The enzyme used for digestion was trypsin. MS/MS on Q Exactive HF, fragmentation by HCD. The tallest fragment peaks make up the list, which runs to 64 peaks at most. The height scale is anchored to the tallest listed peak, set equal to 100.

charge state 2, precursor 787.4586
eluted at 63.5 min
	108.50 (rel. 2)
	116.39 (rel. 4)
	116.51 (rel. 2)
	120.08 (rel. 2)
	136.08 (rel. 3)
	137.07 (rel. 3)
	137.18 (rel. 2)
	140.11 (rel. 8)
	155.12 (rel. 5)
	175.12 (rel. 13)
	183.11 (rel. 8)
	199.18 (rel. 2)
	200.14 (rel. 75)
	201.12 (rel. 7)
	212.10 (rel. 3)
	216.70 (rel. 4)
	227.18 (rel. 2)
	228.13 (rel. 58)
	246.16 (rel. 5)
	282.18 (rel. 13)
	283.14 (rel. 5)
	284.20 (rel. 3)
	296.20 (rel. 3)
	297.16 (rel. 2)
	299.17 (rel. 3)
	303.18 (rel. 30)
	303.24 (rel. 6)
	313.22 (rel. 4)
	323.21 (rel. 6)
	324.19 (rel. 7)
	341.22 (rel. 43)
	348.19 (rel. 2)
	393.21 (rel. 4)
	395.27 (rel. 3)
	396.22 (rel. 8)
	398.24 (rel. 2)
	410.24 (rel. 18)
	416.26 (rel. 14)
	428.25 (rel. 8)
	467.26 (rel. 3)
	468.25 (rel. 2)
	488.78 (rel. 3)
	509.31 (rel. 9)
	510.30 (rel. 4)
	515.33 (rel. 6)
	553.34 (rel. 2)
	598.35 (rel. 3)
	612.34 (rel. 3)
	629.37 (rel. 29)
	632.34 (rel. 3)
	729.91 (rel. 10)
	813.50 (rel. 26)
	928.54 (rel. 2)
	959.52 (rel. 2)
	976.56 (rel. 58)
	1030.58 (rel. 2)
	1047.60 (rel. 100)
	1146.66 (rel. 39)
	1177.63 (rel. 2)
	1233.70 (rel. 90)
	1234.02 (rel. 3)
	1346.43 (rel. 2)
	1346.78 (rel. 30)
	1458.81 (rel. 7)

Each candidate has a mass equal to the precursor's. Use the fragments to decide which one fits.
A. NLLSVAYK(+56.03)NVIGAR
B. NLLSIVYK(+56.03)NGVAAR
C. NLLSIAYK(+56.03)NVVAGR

Selected: A, NLLSVAYK(+56.03)NVIGAR.

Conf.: 0.90
Peak labels: 136.08 is immonium Y | 175.12 is y(1) | 183.11 is LS-H2O internal | 199.18 is LL-CO internal | 200.14 is a(2) | 201.12 is LS internal | 227.18 is LL internal | 228.13 is b(2) | 246.16 is y(2) | 299.17 is K(+56.03)N internal | 303.18 is y(3) | 313.22 is a(3) | 323.21 is b(3)-H2O | 324.19 is b(3)-NH3 | 341.22 is b(3) | 348.19 is YK(+56.03) internal | 398.24 is K(+56.03)NV internal | 410.24 is b(4)-H2O | 416.26 is y(4) | 428.25 is b(4) | 488.78 is y(8) 2+ | 509.31 is b(5)-H2O | 515.33 is y(5) | 598.35 is b(6) | 612.34 is y(6)-NH3 | 629.37 is y(6) | 813.50 is y(7) | 976.56 is y(8) | 1030.58 is y(9)-NH3 | 1047.60 is y(9) | 1146.66 is y(10) | 1233.70 is y(11) | 1346.78 is y(12)